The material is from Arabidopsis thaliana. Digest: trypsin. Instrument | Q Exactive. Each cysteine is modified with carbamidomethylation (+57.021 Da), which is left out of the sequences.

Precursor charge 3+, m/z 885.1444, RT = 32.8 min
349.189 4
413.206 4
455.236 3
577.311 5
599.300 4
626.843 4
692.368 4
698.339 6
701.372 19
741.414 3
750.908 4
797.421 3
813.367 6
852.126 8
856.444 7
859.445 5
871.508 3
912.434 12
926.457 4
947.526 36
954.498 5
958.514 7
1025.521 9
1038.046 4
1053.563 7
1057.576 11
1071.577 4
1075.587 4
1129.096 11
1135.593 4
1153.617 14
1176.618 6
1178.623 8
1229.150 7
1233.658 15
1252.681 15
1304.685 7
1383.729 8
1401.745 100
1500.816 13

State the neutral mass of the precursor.
2652.411 Da [(m/z − 1.00728) × 3].

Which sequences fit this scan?
VPTVDGEVDLKVPAGTQPSTTLVMAK
Estimated probability: 99%
Other contenders: none

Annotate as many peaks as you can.
y3 at 349.189 | int. PTVD at 413.206 | b11^2 at 577.311 | b12^2 at 626.843 | y14-18^2 at 692.368 | b7 at 698.339 | y14^2 at 701.372 | y15^2 at 750.908 | y25^3 at 852.126 | y17^2 at 871.508 | b9 at 912.434 | y9 at 947.526 | b10 at 1025.521 | b21-18^2 at 1038.046 | y10-18 at 1057.576 | y21^2 at 1071.577 | y10 at 1075.587 | y22^2 at 1129.096 | b11-18 at 1135.593 | b11 at 1153.617 | y11 at 1176.618 | y23^2 at 1178.623 | y24^2 at 1229.150 | y12 at 1233.658 | b12 at 1252.681 | y13 at 1304.685 | y14-18 at 1383.729 | y14 at 1401.745 | y15 at 1500.816